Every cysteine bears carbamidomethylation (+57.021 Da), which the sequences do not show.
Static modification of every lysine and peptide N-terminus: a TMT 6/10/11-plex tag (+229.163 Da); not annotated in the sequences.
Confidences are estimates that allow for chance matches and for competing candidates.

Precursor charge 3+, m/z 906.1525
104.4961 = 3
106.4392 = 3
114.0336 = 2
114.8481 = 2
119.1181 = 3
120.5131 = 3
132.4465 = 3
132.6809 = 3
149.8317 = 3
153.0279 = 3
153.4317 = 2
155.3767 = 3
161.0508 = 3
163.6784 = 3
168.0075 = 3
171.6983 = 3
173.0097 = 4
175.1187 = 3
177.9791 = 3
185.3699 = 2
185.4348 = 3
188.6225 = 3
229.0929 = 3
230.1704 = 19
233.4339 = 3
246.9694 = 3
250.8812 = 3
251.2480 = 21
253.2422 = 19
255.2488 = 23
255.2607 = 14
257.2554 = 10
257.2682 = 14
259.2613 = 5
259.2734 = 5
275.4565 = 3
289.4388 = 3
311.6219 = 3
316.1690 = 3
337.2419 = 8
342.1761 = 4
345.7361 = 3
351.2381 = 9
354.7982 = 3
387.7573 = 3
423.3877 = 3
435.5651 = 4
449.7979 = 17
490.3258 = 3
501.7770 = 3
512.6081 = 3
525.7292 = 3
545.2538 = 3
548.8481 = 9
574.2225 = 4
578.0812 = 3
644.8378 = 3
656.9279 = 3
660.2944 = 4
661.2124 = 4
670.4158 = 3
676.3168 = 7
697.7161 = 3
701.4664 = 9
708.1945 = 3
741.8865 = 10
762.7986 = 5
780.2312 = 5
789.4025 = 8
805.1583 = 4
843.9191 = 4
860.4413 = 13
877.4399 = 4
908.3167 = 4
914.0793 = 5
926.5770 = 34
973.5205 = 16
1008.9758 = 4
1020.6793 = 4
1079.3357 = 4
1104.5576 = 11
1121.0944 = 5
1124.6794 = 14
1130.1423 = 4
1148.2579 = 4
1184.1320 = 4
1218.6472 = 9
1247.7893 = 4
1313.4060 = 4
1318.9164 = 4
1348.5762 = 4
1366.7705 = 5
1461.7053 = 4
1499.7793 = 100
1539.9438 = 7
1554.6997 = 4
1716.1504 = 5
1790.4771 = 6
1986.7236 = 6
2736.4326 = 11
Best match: NKPQPTMEDIMLALGGNLCR, probability 99%
Elemental formula: C110[13C]8H200N30[15N]2O34S3
Theoretical neutral mass: 2715.4276 Da
Mass error: +3.0 ppm
Intensity explained: 41%
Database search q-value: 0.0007
Measured neutral mass: 2715.436 Da
Stretches of unproven order: N1-K2, P3-Q4, P5-T6, E8-D9, G15-C19
Peak labels: y1 175.12 | y6 676.32 | y7 789.40 | y8 860.44 | y9 973.52 | y10 1104.56 | y13 1461.71 | b2 701.47 | b2(2+) 351.24 | b4 926.58 | b6 1124.68 | b9 1499.78 | y4-NH3 545.25 | b8-H2O 1366.77 | b9-NH3(2+) 741.89 | internal GGN 229.09 | internal MLA 316.17 | internal LGGN 342.18 | tag ion 230.17

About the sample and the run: Organism: Cyprinodon variegatus. The digest was prepared with trypsin. Acquired on LTQ Orbitrap Elite.